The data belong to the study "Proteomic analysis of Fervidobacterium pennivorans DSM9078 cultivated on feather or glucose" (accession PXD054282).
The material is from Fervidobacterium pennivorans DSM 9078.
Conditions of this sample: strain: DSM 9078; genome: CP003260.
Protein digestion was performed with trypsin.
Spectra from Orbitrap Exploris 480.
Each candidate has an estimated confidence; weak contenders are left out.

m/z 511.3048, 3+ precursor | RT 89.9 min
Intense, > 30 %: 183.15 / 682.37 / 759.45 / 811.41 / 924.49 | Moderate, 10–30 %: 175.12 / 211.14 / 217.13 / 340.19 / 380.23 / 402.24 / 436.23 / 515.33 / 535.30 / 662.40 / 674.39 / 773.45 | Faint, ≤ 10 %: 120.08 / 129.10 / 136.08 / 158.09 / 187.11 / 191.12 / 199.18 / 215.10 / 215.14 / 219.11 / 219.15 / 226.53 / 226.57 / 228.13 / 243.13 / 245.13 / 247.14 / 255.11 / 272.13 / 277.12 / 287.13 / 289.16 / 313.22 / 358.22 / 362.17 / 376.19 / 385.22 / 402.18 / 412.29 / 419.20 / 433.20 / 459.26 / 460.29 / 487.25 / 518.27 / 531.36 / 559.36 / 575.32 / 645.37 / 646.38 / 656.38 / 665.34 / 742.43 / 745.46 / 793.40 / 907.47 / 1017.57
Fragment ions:
175.12 → y1 +R
289.16 → y2 +N
402.24 → y3 +L
515.33 → y4 +L
662.40 → y5 +F
759.45 → y6 +P
380.23 → y6 2+
313.22 → b3 +KLA
460.29 → b4 +F
559.36 → b5 +V
674.39 → b6 +D
773.45 → b7 +V
1017.57 → b9 +PF
158.09 → y1-NH3
272.13 → y2-NH3
385.22 → y3-NH3
645.37 → y5-NH3
742.43 → y6-NH3
656.38 → b6-H2O
531.36 → a5
745.46 → a7
362.17 → int FVD
120.08 → immonium F
Sequence: KLAFVDVPFLLNR, 99%
Modifications: none; Theoretical neutral mass: 1530.8922 Da; Bond coverage: 10 of 12; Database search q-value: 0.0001; Organism: Fervidobacterium pennivorans; Measured neutral mass: 1530.893 Da